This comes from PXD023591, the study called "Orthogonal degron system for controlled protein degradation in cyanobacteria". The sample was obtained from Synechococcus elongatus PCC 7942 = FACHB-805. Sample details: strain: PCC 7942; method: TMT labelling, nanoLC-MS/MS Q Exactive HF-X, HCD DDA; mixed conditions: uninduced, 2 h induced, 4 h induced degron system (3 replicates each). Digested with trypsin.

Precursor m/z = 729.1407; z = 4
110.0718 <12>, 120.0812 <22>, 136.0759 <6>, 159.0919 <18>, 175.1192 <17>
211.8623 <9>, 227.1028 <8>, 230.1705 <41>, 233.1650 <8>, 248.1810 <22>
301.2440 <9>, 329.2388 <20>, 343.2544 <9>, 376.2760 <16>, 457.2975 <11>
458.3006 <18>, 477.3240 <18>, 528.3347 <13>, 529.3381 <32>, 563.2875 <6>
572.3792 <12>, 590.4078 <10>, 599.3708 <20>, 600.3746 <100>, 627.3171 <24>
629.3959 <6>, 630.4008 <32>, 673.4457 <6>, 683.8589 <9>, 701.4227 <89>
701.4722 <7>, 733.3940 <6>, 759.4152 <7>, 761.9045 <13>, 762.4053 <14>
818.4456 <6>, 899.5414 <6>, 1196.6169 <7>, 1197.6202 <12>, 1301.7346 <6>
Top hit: [+229.1629]-DREGGLHMQIVGLWEPEM[+15.9949]LTK[+229.1629]
Reliability: 0.90
Mods: a TMT 6/10/11-plex tag on the N-terminus, oxidation on M18 and a TMT 6/10/11-plex tag on K21
Molecular formula: C123[13C]8H211N31[15N]2O37S2
Error: +1.5 ppm
Share of listed intensity explained: 29%
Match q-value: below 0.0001
Source protein: Uncharacterized protein (Synpcc7942_2281, Q31KV8)
Location: 123-143
Protein's organism: Synechococcus elongatus
Annotated peaks:
immonium H 110.0718
immonium W 159.0919
intact tag 230.1705
y1 376.2760
y2 477.3240
b8^2 563.2875
y3 590.4078
b9^2 627.3171
y4-64 673.4457
b10^2 683.8589
b11^2 733.3940
b12^2 761.9045
b12^2+i 762.4053
b13^2 818.4456
y6-64 899.5414